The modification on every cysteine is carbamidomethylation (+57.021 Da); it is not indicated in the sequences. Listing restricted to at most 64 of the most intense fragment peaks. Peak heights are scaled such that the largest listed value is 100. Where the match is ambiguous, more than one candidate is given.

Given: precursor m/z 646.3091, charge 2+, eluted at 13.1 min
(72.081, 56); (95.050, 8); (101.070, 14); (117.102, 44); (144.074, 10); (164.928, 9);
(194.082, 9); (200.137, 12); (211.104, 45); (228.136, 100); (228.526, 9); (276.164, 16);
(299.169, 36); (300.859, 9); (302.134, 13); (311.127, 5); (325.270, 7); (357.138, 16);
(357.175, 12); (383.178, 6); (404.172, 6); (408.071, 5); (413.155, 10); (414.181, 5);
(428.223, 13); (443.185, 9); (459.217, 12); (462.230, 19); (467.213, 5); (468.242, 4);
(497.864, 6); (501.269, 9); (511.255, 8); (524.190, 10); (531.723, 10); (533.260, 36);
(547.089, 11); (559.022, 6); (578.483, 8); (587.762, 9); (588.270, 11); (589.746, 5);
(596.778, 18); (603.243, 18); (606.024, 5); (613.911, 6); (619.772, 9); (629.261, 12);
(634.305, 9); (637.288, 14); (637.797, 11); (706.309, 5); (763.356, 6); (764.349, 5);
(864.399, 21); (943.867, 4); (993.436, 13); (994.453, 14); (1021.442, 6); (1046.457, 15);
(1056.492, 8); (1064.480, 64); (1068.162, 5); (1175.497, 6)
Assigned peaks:
ion	m/z
imm V	72.081
imm Q	101.070
a2	200.137
b2-NH3	211.104
b2	228.136
y2	276.164
b3	299.169
internal-AET	302.134
y4	462.230
b5-H2O	511.255
y5	533.260
y11-H2O²⁺	587.762
y11-NH3²⁺	588.270
y11²⁺	596.778
y6	634.305
prec-H2O²⁺	637.288
prec-NH3²⁺	637.797
y7	763.356
y8	864.399
y9	993.436
y10-H2O	1046.457
y10	1064.480
y11-NH3	1175.497
Ranking:
* VQAETETAGETR, probability 0.99
Matched intensity: 60%
Backbone bonds with an ion: 9 of 11
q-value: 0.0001
Observed mass: 1290.604 Da

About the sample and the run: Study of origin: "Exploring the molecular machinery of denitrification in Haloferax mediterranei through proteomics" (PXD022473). The sample originates from Haloferax mediterranei ATCC 33500. Experimental condition: strain: R-4 (ATCC 33500); material: membrane fraction (detergent micelles); genotype: wild type; treatment: anaerobic with 50 mM nitrate (denitrifying); time: 6 days anaerobic incubation; medium: 20% salt water with 0.5% yeast extract; extract: Triton X-100 solubilised membrane proteins; method: reversed-phase peptide LC, positive ESI QTOF, Auto MS/MS. Peptides were produced with trypsin as the protease. These are CID spectra.